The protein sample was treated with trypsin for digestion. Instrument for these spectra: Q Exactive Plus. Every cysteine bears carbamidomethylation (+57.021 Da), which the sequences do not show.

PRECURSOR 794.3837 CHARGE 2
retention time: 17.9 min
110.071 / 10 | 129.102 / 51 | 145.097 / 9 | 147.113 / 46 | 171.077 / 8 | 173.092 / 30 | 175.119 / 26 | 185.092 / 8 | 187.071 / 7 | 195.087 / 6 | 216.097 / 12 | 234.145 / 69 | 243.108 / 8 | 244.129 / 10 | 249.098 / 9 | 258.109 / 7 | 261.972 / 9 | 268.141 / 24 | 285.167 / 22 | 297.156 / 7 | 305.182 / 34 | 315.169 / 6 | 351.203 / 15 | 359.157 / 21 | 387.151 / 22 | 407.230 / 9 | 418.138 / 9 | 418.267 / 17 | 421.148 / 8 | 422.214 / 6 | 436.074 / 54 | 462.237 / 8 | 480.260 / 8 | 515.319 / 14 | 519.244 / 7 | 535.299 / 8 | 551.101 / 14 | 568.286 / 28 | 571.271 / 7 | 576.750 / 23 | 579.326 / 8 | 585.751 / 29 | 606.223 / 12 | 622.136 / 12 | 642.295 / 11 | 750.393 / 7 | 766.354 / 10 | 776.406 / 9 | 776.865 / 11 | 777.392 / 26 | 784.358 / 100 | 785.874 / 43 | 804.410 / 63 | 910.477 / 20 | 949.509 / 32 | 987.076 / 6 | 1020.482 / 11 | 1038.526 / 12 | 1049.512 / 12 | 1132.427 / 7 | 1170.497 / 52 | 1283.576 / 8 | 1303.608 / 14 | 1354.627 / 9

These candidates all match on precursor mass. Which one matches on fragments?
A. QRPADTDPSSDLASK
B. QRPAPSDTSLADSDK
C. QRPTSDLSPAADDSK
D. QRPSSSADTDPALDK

Answer: A, QRPADTDPSSDLASK.

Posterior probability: 0.99
Assignments: 129.102 is y1-H2O, 147.113 is y1, 185.092 is int(PS), 187.071 is int(AD), 234.145 is y2, 268.141 is b2-NH3, 285.167 is b2, 305.182 is y3, 387.151 is int(DPSS), 418.267 is y4, 519.244 is b10-H2O 2+, 568.286 is b5, 571.271 is int(PSSDLA), 576.750 is b11-H2O 2+, 585.751 is b11 2+, 642.295 is b12 2+, 766.354 is b7-H2O, 784.358 is b7, 785.874 is parent-NH3 2+, 804.410 is y8, 1020.482 is y10, 1170.497 is b11, 1283.576 is b12, 1303.608 is y13, 1354.627 is b13